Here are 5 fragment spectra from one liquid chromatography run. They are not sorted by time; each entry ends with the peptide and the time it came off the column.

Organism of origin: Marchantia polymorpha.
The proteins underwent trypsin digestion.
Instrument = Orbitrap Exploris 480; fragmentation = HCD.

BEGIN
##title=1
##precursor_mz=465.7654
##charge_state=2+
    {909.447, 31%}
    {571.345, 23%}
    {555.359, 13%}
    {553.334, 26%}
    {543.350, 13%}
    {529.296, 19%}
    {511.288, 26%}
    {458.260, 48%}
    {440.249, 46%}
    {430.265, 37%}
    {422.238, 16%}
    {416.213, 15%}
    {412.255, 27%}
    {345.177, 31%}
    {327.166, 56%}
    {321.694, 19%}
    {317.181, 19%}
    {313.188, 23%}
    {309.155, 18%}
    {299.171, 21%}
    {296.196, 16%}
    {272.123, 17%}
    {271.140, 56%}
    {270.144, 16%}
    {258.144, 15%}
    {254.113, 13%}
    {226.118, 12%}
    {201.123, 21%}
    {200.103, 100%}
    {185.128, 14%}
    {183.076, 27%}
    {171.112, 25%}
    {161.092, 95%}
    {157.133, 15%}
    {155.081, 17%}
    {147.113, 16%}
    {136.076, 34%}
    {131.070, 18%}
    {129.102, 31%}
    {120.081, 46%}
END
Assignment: IGSSIIAQAA (0.99)
Assignments:
y2 161.092
b2 171.112
b3 258.144
b4 345.177
b5 458.260
b6 571.345
y3-H2O 271.140
y3-NH3 272.123
b4-H2O 327.166
b5-H2O 440.249
b6-H2O 553.334
a4 317.181
a5 430.265
a6 543.350
int(IAQ) 313.188
Elution time: 71.5 minutes

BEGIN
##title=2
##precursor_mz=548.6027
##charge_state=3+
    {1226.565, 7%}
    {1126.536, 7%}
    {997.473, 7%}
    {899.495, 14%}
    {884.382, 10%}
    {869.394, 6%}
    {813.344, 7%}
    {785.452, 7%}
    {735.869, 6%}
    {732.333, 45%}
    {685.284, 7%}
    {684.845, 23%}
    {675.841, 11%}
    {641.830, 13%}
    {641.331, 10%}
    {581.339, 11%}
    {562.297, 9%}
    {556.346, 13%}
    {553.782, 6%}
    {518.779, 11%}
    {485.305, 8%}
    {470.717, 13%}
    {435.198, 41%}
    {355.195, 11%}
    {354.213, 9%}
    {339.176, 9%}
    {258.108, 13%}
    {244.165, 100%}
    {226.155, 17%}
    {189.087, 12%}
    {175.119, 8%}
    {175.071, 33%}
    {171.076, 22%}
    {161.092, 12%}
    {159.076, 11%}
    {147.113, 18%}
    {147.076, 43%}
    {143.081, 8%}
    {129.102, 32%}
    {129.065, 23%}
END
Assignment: SSTSGTSHNTQALQPK (0.99)
Assignments:
y1 147.113
y2 244.165
y4 485.305
y5 556.346
y7 785.452
y8 899.495
y9²⁺ 518.779
y10²⁺ 562.297
y12²⁺ 641.331
y13²⁺ 684.845
b2 175.071
y1-H2O 129.102
y2-H2O 226.155
y3-H2O 354.213
y3-NH3 355.195
y10-NH3²⁺ 553.782
y13-H2O²⁺ 675.841
b3-H2O 258.108
a2 147.076
int(GT) 159.076
int(ST-CO) 161.092
int(ST-H2O) 171.076
int(ST) 189.087
y12²⁺ M+1 641.830
Elution time: 19.8 minutes

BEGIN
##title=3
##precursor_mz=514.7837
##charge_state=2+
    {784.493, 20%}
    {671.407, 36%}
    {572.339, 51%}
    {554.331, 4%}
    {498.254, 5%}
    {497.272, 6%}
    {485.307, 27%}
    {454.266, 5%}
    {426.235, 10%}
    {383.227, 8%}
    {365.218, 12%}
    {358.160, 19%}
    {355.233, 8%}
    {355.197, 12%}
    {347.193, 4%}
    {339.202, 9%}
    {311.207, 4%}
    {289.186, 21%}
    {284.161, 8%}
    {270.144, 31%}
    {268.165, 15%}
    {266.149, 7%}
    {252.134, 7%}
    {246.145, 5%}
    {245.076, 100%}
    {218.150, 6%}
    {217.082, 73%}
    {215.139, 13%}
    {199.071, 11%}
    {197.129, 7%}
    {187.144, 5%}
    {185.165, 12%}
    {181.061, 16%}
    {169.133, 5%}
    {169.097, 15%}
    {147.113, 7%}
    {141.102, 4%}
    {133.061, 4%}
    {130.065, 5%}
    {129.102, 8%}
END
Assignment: DELVSPVAAK (0.99)
Assignments:
y1 147.113
y2 218.150
y3 289.186
y5 485.307
y6 572.339
y7 671.407
y8 784.493
b2 245.076
b3 358.160
y1-H2O 129.102
y6-H2O 554.331
a2 217.082
int(PV-CO) 169.133
int(PV) 197.129
int(VSP-H2O) 266.149
int(PVA) 268.165
int(VSP) 284.161
int(PVAA) 339.202
int(SPVA) 355.197
int(VSPV) 383.227
Elution time: 53.0 minutes

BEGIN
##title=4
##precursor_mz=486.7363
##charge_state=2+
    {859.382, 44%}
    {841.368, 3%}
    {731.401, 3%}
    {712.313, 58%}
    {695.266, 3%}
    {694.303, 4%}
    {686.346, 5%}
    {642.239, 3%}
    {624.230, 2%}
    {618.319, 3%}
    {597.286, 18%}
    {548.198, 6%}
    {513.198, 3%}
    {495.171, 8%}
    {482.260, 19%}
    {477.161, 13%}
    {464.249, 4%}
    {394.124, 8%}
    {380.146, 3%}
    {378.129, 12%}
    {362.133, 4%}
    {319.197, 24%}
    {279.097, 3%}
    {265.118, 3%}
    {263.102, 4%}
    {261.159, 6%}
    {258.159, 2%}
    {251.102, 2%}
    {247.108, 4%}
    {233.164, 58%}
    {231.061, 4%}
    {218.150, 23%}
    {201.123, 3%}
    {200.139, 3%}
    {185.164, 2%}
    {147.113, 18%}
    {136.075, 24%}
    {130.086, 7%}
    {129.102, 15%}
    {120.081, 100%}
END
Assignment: LFDDYTAK (0.99)
Assignments:
y1 147.113
y2 218.150
y3 319.197
y4 482.260
y5 597.286
y6 712.313
y7 859.382
b2 261.159
y1-H2O 129.102
y1-NH3 130.086
y2-H2O 200.139
y2-NH3 201.123
y4-H2O 464.249
y6-H2O 694.303
y7-H2O 841.368
a2 233.164
int(DD) 231.061
int(YT-H2O) 247.108
int(DY-CO) 251.102
int(FD) 263.102
int(YT) 265.118
int(DY) 279.097
int(DYT-H2O) 362.133
int(FDD) 378.129
int(DYT) 380.146
int(DDY) 394.124
int(DDYT) 495.171
imm F 120.081
imm Y 136.075
Elution time: 59.7 minutes

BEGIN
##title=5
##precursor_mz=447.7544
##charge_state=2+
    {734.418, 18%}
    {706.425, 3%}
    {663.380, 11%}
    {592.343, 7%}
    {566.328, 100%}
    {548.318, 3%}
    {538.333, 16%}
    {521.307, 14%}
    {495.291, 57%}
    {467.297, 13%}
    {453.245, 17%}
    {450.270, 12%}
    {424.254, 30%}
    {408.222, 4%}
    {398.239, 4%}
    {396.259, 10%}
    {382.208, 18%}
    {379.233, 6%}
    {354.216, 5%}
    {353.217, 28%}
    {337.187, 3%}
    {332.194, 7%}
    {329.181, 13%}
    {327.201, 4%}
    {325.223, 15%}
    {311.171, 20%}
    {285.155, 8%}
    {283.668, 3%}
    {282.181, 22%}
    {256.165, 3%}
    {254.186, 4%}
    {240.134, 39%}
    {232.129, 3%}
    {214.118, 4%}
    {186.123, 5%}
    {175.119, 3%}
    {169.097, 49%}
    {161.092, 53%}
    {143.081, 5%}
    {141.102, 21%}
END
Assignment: APAIAAAPAAA (0.98)
Assignments:
y2 161.092
y3 232.129
y4 329.181
b2 169.097
b3 240.134
b4 353.217
b5 424.254
b6 495.291
b7 566.328
b8 663.380
b9 734.418
y2-H2O 143.081
y3-H2O 214.118
y4-H2O 311.171
b7-H2O 548.318
a2 141.102
a4 325.223
a5 396.259
a6 467.297
a7 538.333
a9 706.425
int(AIA) 256.165
int(PAI) 282.181
int(AIAA) 327.201
Elution time: 55.2 minutes